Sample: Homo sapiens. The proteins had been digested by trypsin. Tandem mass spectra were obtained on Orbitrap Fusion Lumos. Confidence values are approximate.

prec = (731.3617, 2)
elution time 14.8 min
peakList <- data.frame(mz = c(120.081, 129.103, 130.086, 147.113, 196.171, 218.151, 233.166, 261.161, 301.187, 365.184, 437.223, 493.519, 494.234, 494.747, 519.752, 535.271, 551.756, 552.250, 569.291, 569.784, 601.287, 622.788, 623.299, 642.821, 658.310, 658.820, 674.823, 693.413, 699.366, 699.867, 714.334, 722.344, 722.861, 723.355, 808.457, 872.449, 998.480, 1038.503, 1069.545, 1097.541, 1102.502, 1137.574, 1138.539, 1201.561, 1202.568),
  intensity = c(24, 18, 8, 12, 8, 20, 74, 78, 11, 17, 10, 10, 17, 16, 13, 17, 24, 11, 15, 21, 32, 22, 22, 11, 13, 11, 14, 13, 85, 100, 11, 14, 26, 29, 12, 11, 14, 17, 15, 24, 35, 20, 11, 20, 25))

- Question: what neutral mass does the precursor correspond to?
  Mass (neutral) 1460.709 Da, computed as (m/z − 1.00728) × 2.

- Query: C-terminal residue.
  That is lysine (K).

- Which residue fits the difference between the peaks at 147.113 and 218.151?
  The separation is 71.038, consistent with alanine (A) at residue mass 71.037.

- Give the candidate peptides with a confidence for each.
  IFVN(+0.98)DDRHVM(+15.99)AK
Match confidence: 95%
Other contenders: nothing close

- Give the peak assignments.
  precursor-CH4SO++ 13C = 699.867 | precursor-CH4SO++ = 699.366 | b2+ = 261.161 | a2+ = 233.166 | y9+ = 1102.502 | y10++ = 601.287 | precursor-NH3++ = 722.861 | y10+ 13C = 1202.568 | imm F = 120.081 | y9++ = 551.756 | b9+ = 1097.541 | b10++ = 622.788 | y10-CH4SO+ = 1137.574 | y2+ = 218.151 | y10+ = 1201.561 | y1-H2O+ = 129.103 | y3+ = 365.184 | y9-CH4SO+ = 1038.503 | y8++ = 494.234 | y10-CH4SO++ = 569.291 | a9+ = 1069.545 | y11++ = 674.823 | b8+ = 998.480 | precursor-H2O++ = 722.344 | b11++ = 658.310 | y6-CH4SO+ = 693.413 | y9-CH4SO++ = 519.752 | y1+ = 147.113 | y11-CH4SO++ = 642.821 | y7+ = 872.449 | y3-CH4SO+ = 301.187 | y1-NH3+ = 130.086